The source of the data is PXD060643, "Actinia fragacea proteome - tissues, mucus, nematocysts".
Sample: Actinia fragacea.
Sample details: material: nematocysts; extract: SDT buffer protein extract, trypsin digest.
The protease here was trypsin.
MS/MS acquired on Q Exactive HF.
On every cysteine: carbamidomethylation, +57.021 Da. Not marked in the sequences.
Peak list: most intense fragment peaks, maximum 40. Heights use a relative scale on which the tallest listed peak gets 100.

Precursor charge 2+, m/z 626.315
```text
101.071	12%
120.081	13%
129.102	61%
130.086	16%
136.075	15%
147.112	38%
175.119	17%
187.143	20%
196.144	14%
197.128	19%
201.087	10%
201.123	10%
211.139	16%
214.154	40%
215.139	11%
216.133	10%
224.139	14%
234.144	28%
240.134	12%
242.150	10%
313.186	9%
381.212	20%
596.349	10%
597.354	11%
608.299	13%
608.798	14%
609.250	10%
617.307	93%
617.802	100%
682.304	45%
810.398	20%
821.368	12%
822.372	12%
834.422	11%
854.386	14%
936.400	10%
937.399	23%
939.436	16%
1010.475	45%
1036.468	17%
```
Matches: {"QLAEKGEDFSK": "confident"}
Mods: none
Chemical formula: C54H86N14O20
Intensity explained: 69%
Source protein: Uncharacterized protein LOC116306116 (LOC116306116, A0A6P8IXB5)
Residues: 85-95
Observed mass: 1250.615 Da
Annotated peaks: 101.07 is a1, 120.08 is imm. F, 129.10 is y1-18, 130.09 is y1-17, 147.11 is y1, 201.09 is int. AE, 214.15 is a2, 216.13 is y2-18, 224.14 is b2-18, 234.14 is y2, 242.15 is b2, 313.19 is b3, 381.21 is y3, 617.31 is parent-18^2+, 617.80 is parent-17^2+, 682.30 is y6, 810.40 is y7, 854.39 is b8-17, 939.44 is y8, 1010.48 is y9